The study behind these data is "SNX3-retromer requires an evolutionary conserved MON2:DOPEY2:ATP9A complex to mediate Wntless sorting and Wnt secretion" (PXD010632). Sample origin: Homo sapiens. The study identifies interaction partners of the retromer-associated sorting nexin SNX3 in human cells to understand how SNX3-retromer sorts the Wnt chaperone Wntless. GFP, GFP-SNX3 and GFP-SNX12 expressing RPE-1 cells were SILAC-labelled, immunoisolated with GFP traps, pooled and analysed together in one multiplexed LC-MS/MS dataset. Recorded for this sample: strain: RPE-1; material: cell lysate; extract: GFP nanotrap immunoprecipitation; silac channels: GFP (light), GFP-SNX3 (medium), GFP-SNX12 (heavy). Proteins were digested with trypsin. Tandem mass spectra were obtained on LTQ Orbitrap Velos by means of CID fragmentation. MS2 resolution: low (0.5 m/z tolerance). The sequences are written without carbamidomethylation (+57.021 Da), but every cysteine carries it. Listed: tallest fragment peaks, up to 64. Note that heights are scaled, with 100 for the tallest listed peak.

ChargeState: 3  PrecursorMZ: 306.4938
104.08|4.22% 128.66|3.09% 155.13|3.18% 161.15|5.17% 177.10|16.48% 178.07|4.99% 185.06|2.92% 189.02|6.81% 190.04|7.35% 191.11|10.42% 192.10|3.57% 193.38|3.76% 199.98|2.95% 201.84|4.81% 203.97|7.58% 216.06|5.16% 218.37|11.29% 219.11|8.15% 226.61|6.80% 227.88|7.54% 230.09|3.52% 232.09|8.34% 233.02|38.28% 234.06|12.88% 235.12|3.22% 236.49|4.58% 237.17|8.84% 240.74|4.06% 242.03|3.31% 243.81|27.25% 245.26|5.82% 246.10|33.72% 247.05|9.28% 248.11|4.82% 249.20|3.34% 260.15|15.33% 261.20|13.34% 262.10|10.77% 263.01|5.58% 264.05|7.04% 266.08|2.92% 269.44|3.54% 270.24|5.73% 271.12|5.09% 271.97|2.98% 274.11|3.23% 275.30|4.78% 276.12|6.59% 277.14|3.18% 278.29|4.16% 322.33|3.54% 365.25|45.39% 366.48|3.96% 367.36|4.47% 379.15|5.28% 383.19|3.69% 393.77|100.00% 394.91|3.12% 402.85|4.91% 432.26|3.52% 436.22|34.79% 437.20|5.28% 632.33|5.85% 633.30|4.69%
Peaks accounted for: [(185.06, "y1"), (379.15, "y3"), (436.22, "y4"), (218.37, "y4 2+"), (632.33, "y6"), (365.25, "y7 2+"), (243.81, "y7 3+"), (393.77, "y8 2+"), (189.02, "b2"), (383.19, "b4"), (437.20, "y4 M+1")]
First choice: MGPPVGGHR(+10)
Confidence: 99%
Mods: a heavy SILAC label on R9
Chemical formula: C32[13C]6H62N10[15N]4O10S
Monoisotopic mass: 916.4577 Da
Matched intensity: 40%
Bond coverage: 7 of 8
Order not shown by the fragments: G7-H8